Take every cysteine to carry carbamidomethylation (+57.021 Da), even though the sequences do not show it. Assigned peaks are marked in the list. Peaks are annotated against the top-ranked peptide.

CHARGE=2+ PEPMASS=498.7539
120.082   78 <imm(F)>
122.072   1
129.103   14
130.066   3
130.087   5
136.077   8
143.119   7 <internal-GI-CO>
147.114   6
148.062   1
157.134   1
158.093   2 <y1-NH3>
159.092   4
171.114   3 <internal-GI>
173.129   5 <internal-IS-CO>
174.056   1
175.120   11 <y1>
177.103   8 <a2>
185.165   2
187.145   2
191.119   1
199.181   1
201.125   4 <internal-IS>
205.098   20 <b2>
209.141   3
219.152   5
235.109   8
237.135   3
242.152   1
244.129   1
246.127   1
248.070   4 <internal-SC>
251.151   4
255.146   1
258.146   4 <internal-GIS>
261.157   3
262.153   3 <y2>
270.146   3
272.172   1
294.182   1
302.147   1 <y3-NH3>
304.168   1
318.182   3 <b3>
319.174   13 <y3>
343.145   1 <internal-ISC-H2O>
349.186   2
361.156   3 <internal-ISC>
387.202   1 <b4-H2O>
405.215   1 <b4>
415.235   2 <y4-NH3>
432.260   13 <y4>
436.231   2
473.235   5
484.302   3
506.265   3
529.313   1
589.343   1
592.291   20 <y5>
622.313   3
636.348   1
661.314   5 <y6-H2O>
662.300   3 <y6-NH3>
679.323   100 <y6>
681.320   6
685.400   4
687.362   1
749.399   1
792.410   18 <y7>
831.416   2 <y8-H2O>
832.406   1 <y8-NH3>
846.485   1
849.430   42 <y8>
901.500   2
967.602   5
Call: FGISCLGSR, probability 0.99
Formula: C42H69N13O13S | Explained intensity: 75% | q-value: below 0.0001 | Neutral mass: 995.493 Da

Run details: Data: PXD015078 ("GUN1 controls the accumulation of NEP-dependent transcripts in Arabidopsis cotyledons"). Sample from Arabidopsis thaliana. The sample: strain: Col-0; genotype: wild type; material: seedlings (cotyledons); treatment: lincomycin; time: 6 days after sowing; extract: soluble protein fraction. Cleavage enzyme: trypsin. Which instrument? Q Exactive.